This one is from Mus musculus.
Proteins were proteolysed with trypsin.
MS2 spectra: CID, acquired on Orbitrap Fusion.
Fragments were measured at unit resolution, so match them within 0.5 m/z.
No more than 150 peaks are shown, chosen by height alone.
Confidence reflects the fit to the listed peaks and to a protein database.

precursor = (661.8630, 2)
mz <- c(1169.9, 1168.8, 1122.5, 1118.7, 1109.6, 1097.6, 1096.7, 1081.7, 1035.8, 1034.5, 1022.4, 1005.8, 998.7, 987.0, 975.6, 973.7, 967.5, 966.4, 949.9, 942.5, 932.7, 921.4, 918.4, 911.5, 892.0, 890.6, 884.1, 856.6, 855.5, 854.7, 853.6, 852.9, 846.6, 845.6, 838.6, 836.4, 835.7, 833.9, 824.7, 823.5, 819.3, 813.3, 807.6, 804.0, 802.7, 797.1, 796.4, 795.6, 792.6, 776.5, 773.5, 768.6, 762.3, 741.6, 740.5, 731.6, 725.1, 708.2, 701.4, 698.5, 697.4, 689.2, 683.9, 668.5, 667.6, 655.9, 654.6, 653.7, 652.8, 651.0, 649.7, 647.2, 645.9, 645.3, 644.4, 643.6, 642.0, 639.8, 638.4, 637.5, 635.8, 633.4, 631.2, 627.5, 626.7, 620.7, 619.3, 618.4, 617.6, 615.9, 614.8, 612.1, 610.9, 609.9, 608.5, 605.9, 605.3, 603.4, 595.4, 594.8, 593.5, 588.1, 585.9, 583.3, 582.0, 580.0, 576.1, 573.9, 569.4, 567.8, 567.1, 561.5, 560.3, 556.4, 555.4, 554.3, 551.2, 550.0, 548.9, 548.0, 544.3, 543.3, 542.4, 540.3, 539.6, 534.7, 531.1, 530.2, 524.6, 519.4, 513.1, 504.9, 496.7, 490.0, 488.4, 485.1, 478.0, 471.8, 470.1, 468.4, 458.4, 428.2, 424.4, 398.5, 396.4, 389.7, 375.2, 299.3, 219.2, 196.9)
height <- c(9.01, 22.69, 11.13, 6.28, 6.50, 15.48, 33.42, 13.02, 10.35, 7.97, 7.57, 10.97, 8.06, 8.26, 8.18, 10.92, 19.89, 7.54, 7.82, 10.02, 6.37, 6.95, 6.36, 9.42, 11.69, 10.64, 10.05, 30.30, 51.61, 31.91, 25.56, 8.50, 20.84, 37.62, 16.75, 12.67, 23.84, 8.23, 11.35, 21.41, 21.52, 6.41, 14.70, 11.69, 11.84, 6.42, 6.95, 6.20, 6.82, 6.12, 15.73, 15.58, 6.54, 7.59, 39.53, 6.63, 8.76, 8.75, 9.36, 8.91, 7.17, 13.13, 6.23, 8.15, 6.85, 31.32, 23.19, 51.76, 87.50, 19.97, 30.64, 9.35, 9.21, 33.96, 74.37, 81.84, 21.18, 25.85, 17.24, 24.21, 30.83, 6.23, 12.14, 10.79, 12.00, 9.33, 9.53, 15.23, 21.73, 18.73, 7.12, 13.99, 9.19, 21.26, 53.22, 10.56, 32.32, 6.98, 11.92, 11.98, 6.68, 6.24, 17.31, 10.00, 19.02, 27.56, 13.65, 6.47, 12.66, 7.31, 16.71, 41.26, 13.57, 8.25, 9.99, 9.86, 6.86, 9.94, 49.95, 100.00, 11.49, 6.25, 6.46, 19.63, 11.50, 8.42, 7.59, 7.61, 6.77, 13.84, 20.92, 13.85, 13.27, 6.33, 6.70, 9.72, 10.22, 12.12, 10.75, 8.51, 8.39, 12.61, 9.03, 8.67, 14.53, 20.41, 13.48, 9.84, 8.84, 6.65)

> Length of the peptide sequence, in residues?
The peptide has 11 residues.

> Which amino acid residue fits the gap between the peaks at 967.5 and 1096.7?
Observed difference: 129.2. Matching residue: glutamate (E). Residue mass: 129.0.

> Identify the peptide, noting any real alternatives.
1. IIENLHDVAYK[+8.0142] | very strong

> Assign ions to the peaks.
488.4 (y4), 603.4 (y5 +D), 740.5 (y6 +H), 853.6 (y7 +L), 967.5 (y8 +N), 1096.7 (y9 +E), 1168.8 (b10), 652.8 (p-18(2+)), 741.6 (y6 iso1), 1097.6 (y9 iso1), 1169.9 (b10 iso1)

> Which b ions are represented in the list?
b10.

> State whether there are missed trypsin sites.
Missed sites: 0.